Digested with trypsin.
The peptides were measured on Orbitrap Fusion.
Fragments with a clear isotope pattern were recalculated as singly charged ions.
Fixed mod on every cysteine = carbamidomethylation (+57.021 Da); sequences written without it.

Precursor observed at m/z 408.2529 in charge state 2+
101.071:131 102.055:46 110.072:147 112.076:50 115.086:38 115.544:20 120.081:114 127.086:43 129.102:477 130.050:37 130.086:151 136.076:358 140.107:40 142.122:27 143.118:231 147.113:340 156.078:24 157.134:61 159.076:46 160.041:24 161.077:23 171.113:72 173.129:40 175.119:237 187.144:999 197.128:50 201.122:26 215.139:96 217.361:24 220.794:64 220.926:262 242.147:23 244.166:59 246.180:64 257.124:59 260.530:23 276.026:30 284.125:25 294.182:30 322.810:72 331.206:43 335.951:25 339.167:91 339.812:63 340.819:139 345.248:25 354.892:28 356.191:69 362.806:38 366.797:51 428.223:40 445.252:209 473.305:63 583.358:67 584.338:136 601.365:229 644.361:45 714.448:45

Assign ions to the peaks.
- y1, 147.113
- y2, 246.180
- y3, 345.248
- y4, 473.305
- y5, 601.365
- y6, 714.448
- b2, 215.139
- y1-18, 129.102
- y1-17, 130.086
- y5-17, 584.338
- b2-18, 197.128
- a2, 187.144
- int QQV, 356.191
- Q immonium, 101.071

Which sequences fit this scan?
TLQQVVK (prob. 99%)